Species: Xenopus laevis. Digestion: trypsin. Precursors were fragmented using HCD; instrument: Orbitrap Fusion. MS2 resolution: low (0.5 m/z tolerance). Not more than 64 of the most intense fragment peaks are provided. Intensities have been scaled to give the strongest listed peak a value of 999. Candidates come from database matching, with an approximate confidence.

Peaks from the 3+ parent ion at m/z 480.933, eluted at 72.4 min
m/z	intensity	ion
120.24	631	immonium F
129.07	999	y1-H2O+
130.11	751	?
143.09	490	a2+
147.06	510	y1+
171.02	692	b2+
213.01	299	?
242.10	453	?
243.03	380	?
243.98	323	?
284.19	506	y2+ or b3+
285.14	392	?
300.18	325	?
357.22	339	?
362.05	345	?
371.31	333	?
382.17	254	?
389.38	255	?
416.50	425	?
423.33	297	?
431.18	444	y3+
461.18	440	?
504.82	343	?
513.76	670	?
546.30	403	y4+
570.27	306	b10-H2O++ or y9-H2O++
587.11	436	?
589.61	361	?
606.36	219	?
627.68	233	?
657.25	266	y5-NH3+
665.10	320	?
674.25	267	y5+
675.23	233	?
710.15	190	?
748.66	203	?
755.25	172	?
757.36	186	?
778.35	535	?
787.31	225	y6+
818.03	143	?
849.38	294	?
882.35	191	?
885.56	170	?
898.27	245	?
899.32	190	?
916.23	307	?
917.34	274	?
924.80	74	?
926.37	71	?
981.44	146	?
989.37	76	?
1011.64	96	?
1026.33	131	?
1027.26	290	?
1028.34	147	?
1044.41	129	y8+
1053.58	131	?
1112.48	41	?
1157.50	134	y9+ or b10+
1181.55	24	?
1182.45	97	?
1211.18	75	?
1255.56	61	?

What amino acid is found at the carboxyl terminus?
Residue: lysine (K).

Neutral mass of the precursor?
The calculation (m/z − 1.00728) × 3 returns 1439.777 Da.

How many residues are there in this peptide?
12 amino acid residues.

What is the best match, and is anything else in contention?
LGLIQELQDFHK
Match probability: 99%

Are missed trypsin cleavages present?
None.

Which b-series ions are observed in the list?
b2.